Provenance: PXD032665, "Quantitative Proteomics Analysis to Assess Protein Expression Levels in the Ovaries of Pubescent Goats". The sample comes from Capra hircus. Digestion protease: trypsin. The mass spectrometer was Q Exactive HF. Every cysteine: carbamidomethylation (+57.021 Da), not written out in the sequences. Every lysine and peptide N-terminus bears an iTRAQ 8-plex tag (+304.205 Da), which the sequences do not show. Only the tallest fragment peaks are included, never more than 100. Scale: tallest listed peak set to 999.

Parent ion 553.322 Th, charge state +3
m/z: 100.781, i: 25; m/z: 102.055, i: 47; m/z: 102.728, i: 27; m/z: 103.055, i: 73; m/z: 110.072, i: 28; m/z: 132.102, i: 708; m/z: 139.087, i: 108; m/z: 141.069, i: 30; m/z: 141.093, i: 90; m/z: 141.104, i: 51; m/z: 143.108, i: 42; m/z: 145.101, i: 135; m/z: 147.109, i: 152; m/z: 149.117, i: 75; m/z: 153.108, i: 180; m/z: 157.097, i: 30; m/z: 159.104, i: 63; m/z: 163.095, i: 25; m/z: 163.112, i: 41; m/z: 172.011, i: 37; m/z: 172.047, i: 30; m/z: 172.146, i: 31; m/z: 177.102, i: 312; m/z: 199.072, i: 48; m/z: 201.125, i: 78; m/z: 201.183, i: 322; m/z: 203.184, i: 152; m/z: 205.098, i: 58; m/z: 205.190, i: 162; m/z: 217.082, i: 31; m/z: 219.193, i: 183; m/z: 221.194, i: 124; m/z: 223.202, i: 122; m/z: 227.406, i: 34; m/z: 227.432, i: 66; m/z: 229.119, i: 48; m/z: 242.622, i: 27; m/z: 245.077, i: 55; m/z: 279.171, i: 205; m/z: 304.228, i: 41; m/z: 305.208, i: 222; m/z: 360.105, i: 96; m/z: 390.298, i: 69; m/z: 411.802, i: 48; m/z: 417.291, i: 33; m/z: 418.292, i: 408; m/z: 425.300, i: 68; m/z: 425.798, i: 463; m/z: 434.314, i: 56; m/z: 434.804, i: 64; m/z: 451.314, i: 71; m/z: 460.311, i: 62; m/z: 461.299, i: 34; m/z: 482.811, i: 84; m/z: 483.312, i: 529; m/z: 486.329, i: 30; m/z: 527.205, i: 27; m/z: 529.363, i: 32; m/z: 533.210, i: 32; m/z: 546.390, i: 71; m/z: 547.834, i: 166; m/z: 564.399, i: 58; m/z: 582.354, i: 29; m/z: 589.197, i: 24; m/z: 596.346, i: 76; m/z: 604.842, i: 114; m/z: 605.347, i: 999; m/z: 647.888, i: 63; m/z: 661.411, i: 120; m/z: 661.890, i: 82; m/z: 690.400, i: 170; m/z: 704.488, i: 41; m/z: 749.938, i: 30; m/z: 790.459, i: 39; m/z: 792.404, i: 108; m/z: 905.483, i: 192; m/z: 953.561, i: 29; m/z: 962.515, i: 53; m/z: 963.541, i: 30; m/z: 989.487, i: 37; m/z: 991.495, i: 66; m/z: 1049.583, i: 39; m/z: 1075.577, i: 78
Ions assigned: 102.055 = imm(E), 132.102 = y1, 177.102 = internal GF-CO, 205.098 = internal GF, 217.082 = internal N[Deamidated]E-CO, 229.119 = internal DL, 245.077 = internal N[Deamidated]E, 279.171 = y2, 305.208 = cleaved tag, 360.105 = internal N[Deamidated]ED, 390.298 = a1, 417.291 = b2-NH3(2+), 418.292 = b1, 425.798 = b2(2+), 483.312 = b3(2+), 547.834 = b4(2+), 596.346 = b5-H2O(2+), 605.347 = b5(2+), 661.890 = b6(2+), 690.400 = b7(2+), 792.404 = internal KN[Deamidated]ED
Interpretation: LKN[Deamidated]EDLGFL
Confidence: 0.99
Mods: deamidation on N3; Formula: C62[13C]14H124N16[15N]2O22; Intensity explained: 53%